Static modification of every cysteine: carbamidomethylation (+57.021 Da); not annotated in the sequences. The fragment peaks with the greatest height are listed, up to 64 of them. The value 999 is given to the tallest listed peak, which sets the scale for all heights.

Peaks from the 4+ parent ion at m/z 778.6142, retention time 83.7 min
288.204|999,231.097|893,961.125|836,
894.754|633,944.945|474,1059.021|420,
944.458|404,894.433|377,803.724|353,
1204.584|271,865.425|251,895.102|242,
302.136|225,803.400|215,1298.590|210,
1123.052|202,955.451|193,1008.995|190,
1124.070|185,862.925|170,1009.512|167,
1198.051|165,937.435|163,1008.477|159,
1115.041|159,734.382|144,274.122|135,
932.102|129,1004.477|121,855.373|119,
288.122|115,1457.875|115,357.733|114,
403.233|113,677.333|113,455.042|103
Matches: {"TEAESWYQTKYEELQQTAGRHGDDLR": 0.90}
Formula: C133H199N39O48
Precursor mass error: -1.7 ppm
Intensity explained: 58%
Cleavages seen: 12 of 25
Protein: Keratin, type II cytoskeletal 5 (KRT5, P13647)
Organism: Homo sapiens
Fragment matches: 231.097: b2, 288.122: int. AES, 288.204: y2, 302.136: b3, 403.233: y3, 677.333: y12++, 803.400: y20+++, 862.925: y15++, 865.425: y21+++, 894.433: y22+++, 937.435: y23+++, 944.458: y16++, 961.125: y24+++, 1059.021: y18++, 1123.052: y19++, 1204.584: y20++

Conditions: Taxon: Homo sapiens. Proteins were proteolysed with trypsin. Run on Orbitrap Exploris 480, fragmented with HCD.